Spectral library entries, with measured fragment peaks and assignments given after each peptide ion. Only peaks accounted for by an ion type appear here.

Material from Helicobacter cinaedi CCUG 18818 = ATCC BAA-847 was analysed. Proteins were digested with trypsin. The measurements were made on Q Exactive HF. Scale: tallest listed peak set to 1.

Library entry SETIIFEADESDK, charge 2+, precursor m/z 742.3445
* (120.081 0.558) "imm(F)"
* (129.102 0.502) "y1-H2O"
* (130.086 0.236) "y1-NH3"
* (147.113 0.360) "y1"
* (187.145 0.303) "TI-CO internal"
* (189.087 0.310) "a2"
* (197.129 0.142) "TI-H2O internal"
* (215.139 0.289) "TI internal"
* (217.082 0.606) "b2"
* (277.120 0.134) "FE internal"
* (300.118 0.960) "b3-H2O"
* (318.129 0.741) "b3"
* (349.173 0.254) "y3"
* (403.220 0.113) "a4"
* (413.203 0.357) "b4-H2O"
* (431.216 0.153) "b4"
* (460.202 0.112) "y4-H2O"
* (478.217 0.292) "y4"
* (593.238 0.226) "y5"
* (664.278 0.352) "y6"
* (793.322 0.494) "y7"
* (940.388 1.000) "y8"
* (1053.472 0.892) "y9"
* (1166.560 0.112) "y10"
* (1267.595 0.130) "y11"
Certainty: 99%

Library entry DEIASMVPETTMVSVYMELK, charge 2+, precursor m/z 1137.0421
* (104.053 0.057) "imm(M)"
* (227.103 0.053) "PE internal"
* (245.077 0.419) "b2"
* (260.197 0.057) "y2"
* (272.106 0.102) "ASM-H2O internal"
* (290.119 0.053) "ASM internal"
* (328.150 0.087) "PET internal"
* (358.161 0.349) "b3"
* (389.185 0.052) "ASMV internal"
* (411.189 0.070) "b4-H2O"
* (429.196 0.256) "b4"
* (498.220 0.283) "b5-H2O"
* (520.280 0.076) "y4"
* (560.239 0.094) "PETTM internal"
* (629.259 0.292) "b6-H2O"
* (647.270 0.102) "b6"
* (659.304 0.161) "PETTMV internal"
* (683.344 0.219) "y5"
* (728.327 0.144) "b7-H2O"
* (746.337 0.113) "b7"
* (782.411 0.085) "y6"
* (869.441 0.268) "y7"
* (1301.652 0.081) "y11"
* (1527.745 1.000) "y13"
* (1626.818 0.102) "y14"
Certainty: 99%